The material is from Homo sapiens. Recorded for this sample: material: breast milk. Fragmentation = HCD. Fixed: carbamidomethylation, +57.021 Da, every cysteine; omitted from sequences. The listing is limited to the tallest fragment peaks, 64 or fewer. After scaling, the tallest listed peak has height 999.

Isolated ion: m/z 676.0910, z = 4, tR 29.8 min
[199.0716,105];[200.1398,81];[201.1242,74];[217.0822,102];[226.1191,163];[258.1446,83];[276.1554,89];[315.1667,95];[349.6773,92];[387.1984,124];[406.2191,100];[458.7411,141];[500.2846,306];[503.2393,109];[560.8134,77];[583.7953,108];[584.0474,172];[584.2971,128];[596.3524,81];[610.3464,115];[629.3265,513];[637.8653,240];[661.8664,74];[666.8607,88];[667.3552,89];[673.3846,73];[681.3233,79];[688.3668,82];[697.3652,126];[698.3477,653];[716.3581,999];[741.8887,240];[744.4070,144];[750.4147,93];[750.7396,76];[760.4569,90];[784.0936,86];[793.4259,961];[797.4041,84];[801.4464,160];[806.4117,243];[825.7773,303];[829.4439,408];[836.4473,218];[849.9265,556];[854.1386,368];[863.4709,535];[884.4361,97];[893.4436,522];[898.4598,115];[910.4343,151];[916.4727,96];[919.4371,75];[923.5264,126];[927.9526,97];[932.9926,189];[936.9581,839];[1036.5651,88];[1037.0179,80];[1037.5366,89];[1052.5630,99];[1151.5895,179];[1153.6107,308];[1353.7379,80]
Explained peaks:
- y2, 276.1554
- y6, 760.4569
- y7, 923.5264
- y8, 1052.5630
- y9, 1153.6107
- y11, 1353.7379
- y12(2+), 741.8887
- y13(2+), 806.4117
- y14(2+), 849.9265
- y15(2+), 893.4436
- y16(2+), 936.9581
- y18(2+), 1037.0179
- b3, 387.1984
- b4, 500.2846
- b5, 629.3265
- b5(2+), 315.1667
- b6, 716.3581
- b7, 829.4439
- b8, 916.4727
- b8(2+), 458.7411
- y2-H2O, 258.1446
- y13-H2O(2+), 797.4041
- y15-H2O(2+), 884.4361
- y16-H2O(2+), 927.9526
- b6-H2O, 698.3477
- b6-H2O(2+), 349.6773
- b7-H2O(2+), 406.2191
- b8-H2O, 898.4598
- a6, 688.3668
- a7, 801.4464
- int. ES-H2O, 199.0716
- int. SL, 201.1242
- int. ES, 217.0822
Proposed peptides:
* RETIESLSSSEESITEYKQ(deam)KVEK: 99%
Mods: deamidation on Q19 | Theoretical neutral mass: 2700.3342 Da | Error: +0.3 ppm | Matched intensity: 59% | Backbone bonds with an ion: 15 of 22 | Source protein: Beta-casein (CSN2, P05814) | Taxon: Homo sapiens